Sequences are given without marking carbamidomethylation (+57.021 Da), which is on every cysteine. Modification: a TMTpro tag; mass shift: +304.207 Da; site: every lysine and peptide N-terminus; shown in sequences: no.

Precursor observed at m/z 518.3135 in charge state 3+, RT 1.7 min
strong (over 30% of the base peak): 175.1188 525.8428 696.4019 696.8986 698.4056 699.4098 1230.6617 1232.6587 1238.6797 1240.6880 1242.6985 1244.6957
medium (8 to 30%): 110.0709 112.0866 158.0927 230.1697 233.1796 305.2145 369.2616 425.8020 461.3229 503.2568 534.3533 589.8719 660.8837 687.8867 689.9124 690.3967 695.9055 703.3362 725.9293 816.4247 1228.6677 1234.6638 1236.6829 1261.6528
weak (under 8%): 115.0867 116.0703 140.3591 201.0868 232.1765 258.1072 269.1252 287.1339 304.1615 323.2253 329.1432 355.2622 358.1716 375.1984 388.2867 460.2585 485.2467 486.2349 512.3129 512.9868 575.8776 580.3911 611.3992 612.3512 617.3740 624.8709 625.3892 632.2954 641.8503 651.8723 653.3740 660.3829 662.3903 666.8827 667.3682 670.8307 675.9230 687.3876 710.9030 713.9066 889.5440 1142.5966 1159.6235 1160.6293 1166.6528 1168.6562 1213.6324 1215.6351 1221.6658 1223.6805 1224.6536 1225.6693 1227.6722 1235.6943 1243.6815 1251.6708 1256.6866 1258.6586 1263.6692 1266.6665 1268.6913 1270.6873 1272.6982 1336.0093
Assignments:
175.1188: y1+
375.1984: y3+
503.2568: y4+
632.2954: y5+
703.3362: y6+
425.8020: b2++
461.3229: b3++
525.8428: b4++
589.8719: b5++
689.9124: b7++
158.0927: y1-NH3+
358.1716: y3-NH3+
485.2467: y4-H2O+
486.2349: y4-NH3+
512.3129: precursor-H2O+++
112.0866: Imm-R-NH3
305.2145: whole tag
First choice: LKAEQEAR, low, 55% or LKAEQAER, very low, 30% or KLAEQEAR, very low, 5%
The peaks leave doubt about the order of one residue pair.

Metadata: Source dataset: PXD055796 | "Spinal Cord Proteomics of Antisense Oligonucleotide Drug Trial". Source species: Homo sapiens. Sample details: run type: fraction series; material: spinal cord tissue; extract: high-pH reversed-phase peptide fraction; fraction: 86. Protease: trypsin. Note that the data were acquired on Orbitrap Astral with HCD fragmentation.